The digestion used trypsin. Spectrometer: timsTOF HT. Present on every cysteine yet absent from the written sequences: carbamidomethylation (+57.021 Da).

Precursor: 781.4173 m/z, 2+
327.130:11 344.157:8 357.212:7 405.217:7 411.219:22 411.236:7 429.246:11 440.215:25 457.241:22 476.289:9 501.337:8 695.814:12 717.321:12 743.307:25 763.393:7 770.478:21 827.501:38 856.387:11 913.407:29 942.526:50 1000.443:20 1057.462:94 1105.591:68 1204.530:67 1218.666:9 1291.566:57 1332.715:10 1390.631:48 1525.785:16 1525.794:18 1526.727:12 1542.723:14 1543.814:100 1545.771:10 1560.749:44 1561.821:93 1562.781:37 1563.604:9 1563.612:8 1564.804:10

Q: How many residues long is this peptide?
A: Number of residues: 14.

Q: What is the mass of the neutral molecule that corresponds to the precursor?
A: The neutral mass is 1560.820 Da, from (m/z − 1.00728) × 2.

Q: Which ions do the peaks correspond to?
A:
| m/z | ion |
|---|---|
| 501.34 | y4+ |
| 770.48 | y7+ |
| 827.50 | y8+ |
| 942.53 | y9+ |
| 1105.59 | y10+ |
| 1218.67 | y11+ |
| 1332.72 | y12+ |
| 344.16 | b3+ |
| 457.24 | b4+ |
| 327.13 | b3-NH3+ |
| 440.22 | b4-NH3+ |
| 717.32 | b6-H2O+ |
| 429.25 | a4+ |
| 1561.82 | precursor+ |

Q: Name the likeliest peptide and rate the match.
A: QTNIYDGPATQLIK
Conf.: 99%

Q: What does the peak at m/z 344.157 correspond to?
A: The ion at m/z 344.157 is b3+, corresponding to the first 3 residues (QTN), charge 1+.

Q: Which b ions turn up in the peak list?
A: b3 and b4.

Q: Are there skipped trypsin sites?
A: None were missed.